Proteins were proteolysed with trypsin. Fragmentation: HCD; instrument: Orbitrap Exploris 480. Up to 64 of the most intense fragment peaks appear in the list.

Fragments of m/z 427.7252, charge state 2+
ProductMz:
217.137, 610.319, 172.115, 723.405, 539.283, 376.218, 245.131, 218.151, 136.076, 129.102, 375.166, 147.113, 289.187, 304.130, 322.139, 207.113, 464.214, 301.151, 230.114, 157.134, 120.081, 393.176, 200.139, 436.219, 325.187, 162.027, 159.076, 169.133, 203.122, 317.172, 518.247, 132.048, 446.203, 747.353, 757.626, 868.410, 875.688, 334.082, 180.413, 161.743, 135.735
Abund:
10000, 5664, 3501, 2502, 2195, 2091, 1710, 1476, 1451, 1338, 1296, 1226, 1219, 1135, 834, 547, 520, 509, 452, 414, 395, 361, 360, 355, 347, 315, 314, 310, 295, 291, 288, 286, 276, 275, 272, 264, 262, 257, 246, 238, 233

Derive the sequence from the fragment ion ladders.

Neutral precursor mass: 853.436 Da, from m/z 427.7252 at charge 2+.

y ions, from the C-terminus, starting at water plus a proton (19.018):
y1 147.113: +128.095 = K
y2 218.151: +71.038 = A
y3 289.187: +71.036 = A
y4 376.218: +87.031 = S
y5 539.283: +163.065 = Y
y6 610.319: +71.036 = A
y7 723.405: +113.086 = L/I
Interval from the last y ion to the full peptide (MH+): 131.04 = M

The peptide MLAYSAAK is the match, with a theoretical mass of 853.437 Da. The steps do not tell L from I, so the letters chosen there are not shown by the ladders.

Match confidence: very strong, 99%
Fragment matches: a2 217.137, y6 610.319, y7 723.405, y5 539.283, y4 376.218, b2 245.131, y2 218.151, immonium Y 136.076, y1-H2O 129.102, y1 147.113, y3 289.187, internal AYS-H2O 304.130, internal AYS 322.139, internal SAA 230.114, internal AYSA 393.176, y2-H2O 200.139, internal SA 159.076